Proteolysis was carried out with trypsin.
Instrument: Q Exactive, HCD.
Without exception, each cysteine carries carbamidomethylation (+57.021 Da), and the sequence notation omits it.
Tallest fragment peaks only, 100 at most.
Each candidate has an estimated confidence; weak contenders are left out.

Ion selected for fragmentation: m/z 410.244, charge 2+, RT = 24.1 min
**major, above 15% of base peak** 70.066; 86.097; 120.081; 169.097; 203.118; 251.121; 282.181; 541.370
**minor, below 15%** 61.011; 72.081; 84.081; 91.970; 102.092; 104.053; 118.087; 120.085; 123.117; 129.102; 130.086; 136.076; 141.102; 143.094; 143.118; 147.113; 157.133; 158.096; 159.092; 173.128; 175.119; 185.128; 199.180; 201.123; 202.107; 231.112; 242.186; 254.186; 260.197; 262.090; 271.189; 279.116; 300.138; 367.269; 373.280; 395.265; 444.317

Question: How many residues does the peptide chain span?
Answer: 7 residues in total.

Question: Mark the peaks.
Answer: y1 +K 147.113 | y2 +L 260.197 | y3 +I 373.280 | y4 +A 444.317 | y5 +P 541.370 | y5 2+ 271.189 | b2 +FM 279.116 | y1-H2O 129.102 | y1-NH3 130.086 | y2-H2O 242.186 | a2 251.121 | PA-CO internal 141.102 | AI-CO internal 157.133 | PA internal 169.097 | AI internal 185.128 | PAI internal 282.181 | MPA internal 300.138 | PAIL internal 395.265 | P immonium 70.066 | K-NH3 immonium 84.081 | L/I immonium 86.097 | M immonium 104.053 | F immonium 120.081

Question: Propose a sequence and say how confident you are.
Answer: FMPAILK, very likely